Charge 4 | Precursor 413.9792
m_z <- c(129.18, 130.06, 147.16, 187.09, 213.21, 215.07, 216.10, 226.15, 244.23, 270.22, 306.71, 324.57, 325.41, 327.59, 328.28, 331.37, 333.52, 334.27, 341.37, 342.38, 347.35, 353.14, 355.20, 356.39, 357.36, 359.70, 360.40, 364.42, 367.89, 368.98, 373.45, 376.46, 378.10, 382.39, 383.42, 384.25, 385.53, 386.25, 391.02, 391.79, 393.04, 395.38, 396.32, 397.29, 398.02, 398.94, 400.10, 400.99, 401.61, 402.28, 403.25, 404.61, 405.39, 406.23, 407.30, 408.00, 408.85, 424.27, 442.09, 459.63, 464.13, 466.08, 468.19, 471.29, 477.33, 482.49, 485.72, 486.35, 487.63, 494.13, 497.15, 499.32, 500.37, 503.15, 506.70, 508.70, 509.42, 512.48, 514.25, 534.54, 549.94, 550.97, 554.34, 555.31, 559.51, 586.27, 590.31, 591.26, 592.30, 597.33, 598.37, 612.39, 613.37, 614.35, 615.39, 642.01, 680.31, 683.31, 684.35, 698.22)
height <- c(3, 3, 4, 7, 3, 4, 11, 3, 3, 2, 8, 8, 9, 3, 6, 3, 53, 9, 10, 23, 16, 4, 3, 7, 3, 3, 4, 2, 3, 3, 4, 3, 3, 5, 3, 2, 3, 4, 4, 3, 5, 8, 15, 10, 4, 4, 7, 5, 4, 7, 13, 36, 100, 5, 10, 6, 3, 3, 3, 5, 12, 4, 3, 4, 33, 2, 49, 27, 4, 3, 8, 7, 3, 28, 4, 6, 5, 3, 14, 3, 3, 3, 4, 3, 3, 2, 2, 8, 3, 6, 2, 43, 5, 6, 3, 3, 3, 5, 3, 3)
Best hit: KELNELKDQHSAIK
Match probability: 0.99
Other contenders: none found
Theoretical neutral mass: 1651.8893 Da; Precursor error: -1.0 ppm; Cleavages seen: 4 of 13; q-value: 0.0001; Measured neutral mass: 1651.888 Da
Marked peaks:
m/z 485.72: b8++
m/z 503.15: b13+++ or y13-H2O+++
m/z 342.38: y6++
m/z 347.35: y9+++
m/z 464.13: y8++
m/z 614.35: b5+
m/z 683.31: y6+
m/z 147.16: y1+
m/z 615.39: b5+ isotope
m/z 684.35: y6+ isotope

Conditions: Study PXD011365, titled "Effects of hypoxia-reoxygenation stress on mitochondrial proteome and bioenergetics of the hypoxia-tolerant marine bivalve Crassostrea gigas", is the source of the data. Sample from Magallana gigas. Proteolysis: trypsin. Fragment m/z values are accurate only to about 0.5.